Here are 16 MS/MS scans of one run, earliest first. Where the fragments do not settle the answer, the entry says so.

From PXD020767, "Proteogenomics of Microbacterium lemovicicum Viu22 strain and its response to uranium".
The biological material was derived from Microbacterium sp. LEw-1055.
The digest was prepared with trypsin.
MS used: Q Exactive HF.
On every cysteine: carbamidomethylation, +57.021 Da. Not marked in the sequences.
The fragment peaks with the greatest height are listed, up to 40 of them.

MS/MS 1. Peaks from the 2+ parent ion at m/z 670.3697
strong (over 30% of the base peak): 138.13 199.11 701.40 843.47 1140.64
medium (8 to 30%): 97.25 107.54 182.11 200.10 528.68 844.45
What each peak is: 701.40 [y7] | 843.47 [y9] | 1140.64 [y12] | 200.10 [b2] | 199.11 [int. PT]
Candidate: AQPTVAAPIASASR [0.60]
Neutral mass: 1338.725 Da

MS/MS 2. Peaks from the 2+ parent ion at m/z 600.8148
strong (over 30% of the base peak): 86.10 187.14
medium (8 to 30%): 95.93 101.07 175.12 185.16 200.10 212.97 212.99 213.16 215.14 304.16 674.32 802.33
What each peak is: 175.12 [y1] | 304.16 [y2] | 674.32 [y6] | 215.14 [b2] | 187.14 [a2] | 200.10 [int. AQ] | 86.10 [Imm-L/I] | 101.07 [Imm-Q]
Candidate: TLAQITGPDER [0.90]
Monoisotopic mass: 1199.6146 Da; Mass error: +0.4 ppm; Protein match: UDP-N-acetylmuramoyl-tripeptide--D-alanyl-D-alanine ligase (murF, A0AAJ5VDN2); Neutral mass: 1199.615 Da; Order not shown by the fragments: T1-L2, A3-I5, T6-D9

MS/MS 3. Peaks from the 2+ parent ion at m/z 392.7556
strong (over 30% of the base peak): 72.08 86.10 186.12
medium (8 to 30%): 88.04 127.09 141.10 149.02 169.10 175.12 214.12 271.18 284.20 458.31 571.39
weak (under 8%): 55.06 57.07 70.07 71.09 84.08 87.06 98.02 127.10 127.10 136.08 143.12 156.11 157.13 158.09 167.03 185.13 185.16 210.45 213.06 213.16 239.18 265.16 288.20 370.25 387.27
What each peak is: 175.12 [y1] | 288.20 [y2] | 387.27 [y3] | 458.31 [y4] | 571.39 [y5] | 214.12 [b2] | 158.09 [y1-NH3] | 271.18 [y2-NH3] | 370.25 [y3-NH3] | 87.06 [a1] | 186.12 [a2] | 157.13 [int. IA-CO] | 185.13 [int. IA] | 185.16 [int. VI-CO] | 213.16 [int. VI] | 284.20 [int. VIA] | 72.08 [Imm-V] | 86.10 [Imm-L/I]
Candidate: NVIAVIR [0.99]
Monoisotopic mass: 783.4967 Da; Mass error: -0.0 ppm; Neutral mass: 783.497 Da; Order not shown by the fragments: N1-V2

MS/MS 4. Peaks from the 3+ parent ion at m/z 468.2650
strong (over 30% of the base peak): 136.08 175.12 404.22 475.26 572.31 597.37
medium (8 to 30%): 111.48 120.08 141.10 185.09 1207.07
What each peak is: 175.12 [y1] | 404.22 [y4] | 475.26 [y5] | 572.31 [y6] | 597.37 [b5] | 136.08 [Imm-Y]
Candidate: LVRLDYAPAGATR [0.90]
Monoisotopic mass: 1401.7728 Da; Mass error: +0.2 ppm; Neutral mass: 1401.773 Da; Order not shown by the fragments: L1-D5, Y6-A7, G10-T12

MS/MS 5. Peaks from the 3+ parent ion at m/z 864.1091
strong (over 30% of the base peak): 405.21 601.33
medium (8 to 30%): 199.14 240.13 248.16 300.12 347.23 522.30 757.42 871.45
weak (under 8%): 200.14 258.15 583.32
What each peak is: 405.21 [y5] | 601.33 [y7] | 757.42 [y9] | 871.45 [y10] | 200.14 [b2] | 583.32 [y7-H2O] | 522.30 [b6-H2O] | 240.13 [int. PAA] | 300.12 [int. PSD]
Candidate: AKTPAAPAPSDAPSDGTALNGVPVGGSGK [0.60]
Neutral mass: 2589.305 Da

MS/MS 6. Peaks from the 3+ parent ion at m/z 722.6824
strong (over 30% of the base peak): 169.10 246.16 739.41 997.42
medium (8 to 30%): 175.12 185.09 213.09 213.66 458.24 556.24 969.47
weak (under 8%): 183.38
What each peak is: 175.12 [y1] | 246.16 [y2] | 458.24 [y4] | 739.41 [y7] | 556.24 [b5] | 997.42 [b9] | 213.09 [b2-H2O] | 169.10 [int. PA]
Candidate: (ac)-STSTHPTENVTTEPALPDAR [0.90]
Monoisotopic mass: 2165.0237 Da; Mass error: +0.8 ppm; Neutral mass: 2165.025 Da; Order not shown by the fragments: S1-H5, P6-N9, V10-E13, P14-L16, P17-D18

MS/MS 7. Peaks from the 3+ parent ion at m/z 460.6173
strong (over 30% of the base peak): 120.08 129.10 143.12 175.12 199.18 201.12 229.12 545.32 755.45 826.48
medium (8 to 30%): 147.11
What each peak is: 175.12 [y1] | 545.32 [y5] | 755.45 [y7] | 826.48 [y8] | 199.18 [a2] | 201.12 [int. ID-CO] | 229.12 [int. ID]
Candidate: IIDLVAPIGKGQR [0.90]
Monoisotopic mass: 1378.8296 Da; Mass error: +0.3 ppm; Protein match: Transcription termination factor Rho (rho, A0A4Y4B8I8); Neutral mass: 1378.830 Da; Order not shown by the fragments: I1-V5, P7-I8, G9-Q12

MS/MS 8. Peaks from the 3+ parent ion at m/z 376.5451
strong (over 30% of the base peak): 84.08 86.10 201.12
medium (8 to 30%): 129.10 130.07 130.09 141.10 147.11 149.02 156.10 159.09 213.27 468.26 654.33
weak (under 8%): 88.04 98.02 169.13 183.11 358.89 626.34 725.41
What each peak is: 147.11 [y1] | 201.12 [b2] | 129.10 [y1-H2O] | 130.09 [y1-NH3] | 183.11 [b2-H2O] | 84.08 [Imm-K-NH3] | 86.10 [Imm-L/I]
Candidate: SLAYHAGLPAK [0.60]
Neutral mass: 1126.613 Da

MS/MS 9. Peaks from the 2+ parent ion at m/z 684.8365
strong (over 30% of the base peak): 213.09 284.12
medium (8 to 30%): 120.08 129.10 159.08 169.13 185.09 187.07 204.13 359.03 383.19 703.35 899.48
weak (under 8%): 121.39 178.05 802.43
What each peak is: 204.13 [y2] | 703.35 [y7] | 802.43 [y8] | 899.48 [y9] | 187.07 [b2] | 284.12 [b3] | 129.10 [y1-H2O] | 159.08 [a2] | 185.09 [int. PD-CO] | 213.09 [int. PD] | 383.19 [int. DAPV]
Candidate: DAPDAPVADLAEGK [0.90]
Monoisotopic mass: 1367.6569 Da; Mass error: +1.1 ppm; Neutral mass: 1367.658 Da; Order not shown by the fragments: D1-A2, D4-A5, A8-E12, G13-K14

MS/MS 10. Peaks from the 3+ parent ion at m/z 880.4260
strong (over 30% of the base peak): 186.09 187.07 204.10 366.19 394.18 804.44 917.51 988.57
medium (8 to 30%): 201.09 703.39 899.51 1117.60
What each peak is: 204.10 [y2] | 394.18 [b4] | 703.39 [b7] | 804.44 [b8] | 917.51 [b9] | 988.57 [b10] | 1117.60 [b11] | 186.09 [y2-H2O] | 187.07 [y2-NH3] | 899.51 [b9-H2O] | 366.19 [a4] | 201.09 [int. AE]
Candidate: AANHPLVTLAETM(ox)DEGADKAAELANA [0.90]
Monoisotopic mass: 2638.2545 Da; Mass error: +0.6 ppm; Neutral mass: 2638.256 Da; Order not shown by the fragments: A1-H4, P5-V7, T12-A24, N25-A26

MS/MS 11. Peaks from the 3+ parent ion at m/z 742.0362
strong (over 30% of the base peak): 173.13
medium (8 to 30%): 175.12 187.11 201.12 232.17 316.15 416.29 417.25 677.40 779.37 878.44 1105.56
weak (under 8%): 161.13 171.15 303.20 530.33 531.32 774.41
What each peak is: 175.12 [y1] | 416.29 [y3] | 531.32 [y4] | 774.41 [y13++] | 201.12 [b2] | 316.15 [b3] | 173.13 [a2]
Candidate: SIDVM(ox)DPTSELGRFEDKIR [0.90]
Monoisotopic mass: 2223.0841 Da; Mass error: +1.2 ppm; Neutral mass: 2223.087 Da; Order not shown by the fragments: S1-I2, V4-D6, P7-E15, K17-I18

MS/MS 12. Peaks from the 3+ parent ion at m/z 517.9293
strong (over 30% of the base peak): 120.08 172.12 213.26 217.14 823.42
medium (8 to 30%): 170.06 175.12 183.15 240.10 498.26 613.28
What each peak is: 175.12 [y1] | 498.26 [y3] | 613.28 [y4] | 823.42 [y6] | 217.14 [a2]
Candidate: MLQQLDPLDHWR [0.90]
Monoisotopic mass: 1550.7664 Da; Mass error: -0.2 ppm; Neutral mass: 1550.766 Da; Order not shown by the fragments: M1-D6, P7-L8, H10-W11

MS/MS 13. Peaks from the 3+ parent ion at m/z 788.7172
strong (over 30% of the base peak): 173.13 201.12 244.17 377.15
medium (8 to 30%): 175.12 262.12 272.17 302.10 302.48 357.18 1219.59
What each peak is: 175.12 [y1] | 272.17 [y2] | 1219.59 [y10] | 262.12 [b2] | 377.15 [b3] | 302.10 [int. GDE]
Candidate: FNDIQIGDEIETTEMVEKPR [0.90]
Monoisotopic mass: 2363.1315 Da; Mass error: -0.7 ppm; Neutral mass: 2363.130 Da; Order not shown by the fragments: F1-N2, I4-I10, E11-K18

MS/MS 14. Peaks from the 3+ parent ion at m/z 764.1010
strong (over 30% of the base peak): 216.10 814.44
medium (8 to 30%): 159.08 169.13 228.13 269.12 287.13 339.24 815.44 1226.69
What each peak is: 814.44 [y7] | 1226.69 [y11] | 159.08 [b2] | 216.10 [b3] | 287.13 [b4] | 269.12 [b4-H2O] | 228.13 [int. LN] | 339.24 [int. KPI]
Candidate: SAGAVAIGPVLQGLNKPINDLSR [0.60]
Neutral mass: 2289.281 Da

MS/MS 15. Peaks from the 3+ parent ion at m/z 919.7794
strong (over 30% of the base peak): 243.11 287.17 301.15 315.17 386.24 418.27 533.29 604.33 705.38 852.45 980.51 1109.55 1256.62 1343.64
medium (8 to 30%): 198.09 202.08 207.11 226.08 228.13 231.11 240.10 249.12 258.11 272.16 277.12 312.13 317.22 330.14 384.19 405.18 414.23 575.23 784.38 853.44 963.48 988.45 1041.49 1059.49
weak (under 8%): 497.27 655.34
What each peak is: 317.22 [y3] | 418.27 [y4] | 533.29 [y5] | 604.33 [y6] | 705.38 [y7] | 852.45 [y8] | 980.51 [y9] | 1109.55 [y10] | 1256.62 [y11] | 1343.64 [y12] | 301.15 [b4] | 414.23 [b5] | 988.45 [b11] | 1059.49 [b12] | 963.48 [y9-NH3] | 497.27 [b6-H2O] | 655.34 [b8-H2O] | 784.38 [b9-H2O] | 1041.49 [b12-H2O] | 386.24 [a5] | 202.08 [int. SGG] | 228.13 [int. LN] | 231.11 [int. FT-H2O] | 240.10 [int. EQ-H2O] | 243.11 [int. NQ] | 249.12 [int. FT] | 258.11 [int. EQ] | 272.16 [int. GIT] | 277.12 [int. FE] | 312.13 [int. NQS-H2O] | 315.17 [int. SGGI] | 330.14 [int. NQS] | 405.18 [int. FEQ]
Candidate: VSGGITGTEADALNQSFEQFTADTGIK [0.99]
Monoisotopic mass: 2756.3141 Da; Mass error: +0.8 ppm; Neutral mass: 2756.316 Da; Order not shown by the fragments: V1-G4, T6-D11, L13-Q15, G25-K27

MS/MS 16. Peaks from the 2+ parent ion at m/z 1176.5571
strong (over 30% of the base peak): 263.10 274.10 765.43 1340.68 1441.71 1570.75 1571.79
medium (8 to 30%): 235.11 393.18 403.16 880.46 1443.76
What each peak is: 765.43 [y7] | 880.46 [y8] | 1340.68 [y12] | 1441.71 [y13] | 1570.75 [y14] | 274.10 [b3] | 403.16 [b4-H2O] | 235.11 [int. DF-CO] | 263.10 [int. DF]
Candidate: SADFFDVETYPSIDFVSTGVR [0.90]
Monoisotopic mass: 2351.0958 Da; Mass error: +1.7 ppm; Neutral mass: 2351.100 Da; Order not shown by the fragments: S1-D3, F4-V7, Y10-I13, F15-R21